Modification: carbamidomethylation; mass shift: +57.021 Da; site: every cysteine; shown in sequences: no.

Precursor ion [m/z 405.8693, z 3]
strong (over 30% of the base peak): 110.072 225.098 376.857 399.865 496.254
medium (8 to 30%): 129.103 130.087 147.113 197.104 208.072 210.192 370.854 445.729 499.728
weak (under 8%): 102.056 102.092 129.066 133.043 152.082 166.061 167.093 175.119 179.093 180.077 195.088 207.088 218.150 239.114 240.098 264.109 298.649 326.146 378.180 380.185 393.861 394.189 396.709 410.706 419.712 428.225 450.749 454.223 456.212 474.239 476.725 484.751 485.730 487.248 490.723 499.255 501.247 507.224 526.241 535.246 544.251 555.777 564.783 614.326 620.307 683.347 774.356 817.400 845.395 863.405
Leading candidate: SHTNRLECAK
Probability: 0.99
PTMs: only the fixed ones; Chemical formula: C48H82N18O17S; Calculated mass: 1214.5826 Da; Error: +2.8 ppm; Matched intensity: 74%; Backbone bonds with an ion: 8 of 9; Protein match: Extracellular matrix protein 1 (ECM1, Q16610); Neutral mass: 1214.586 Da
Explained peaks: 147.113 [y1], 218.150 [y2], 378.180 [y3], 507.224 [y4], 620.307 [y5], 445.729 [y7^2+], 496.254 [y8^2+], 564.783 [y9^2+], 376.857 [y9^3+], 225.098 [b2], 326.146 [b3], 298.649 [b5^2+], 419.712 [b7^2+], 499.728 [b8^2+], 535.246 [b9^2+], 129.103 [y1-H2O], 130.087 [y1-NH3], 487.248 [y8-H2O^2+], 555.777 [y9-H2O^2+], 207.088 [b2-H2O], 410.706 [b7-H2O^2+], 490.723 [b8-H2O^2+], 526.241 [b9-H2O^2+], 197.104 [a2], 399.865 [precursor-H2O^3+], 239.114 [HT internal], 102.056 [imm(E)], 110.072 [imm(H)], 133.043 [imm(C(cam))]

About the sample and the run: The sample was taken from Homo sapiens. Sample details: strain: U2OS; material: cells; method: Q Exactive HF; fraction: F3. For digestion, trypsin was used. Method used for fragmentation: HCD.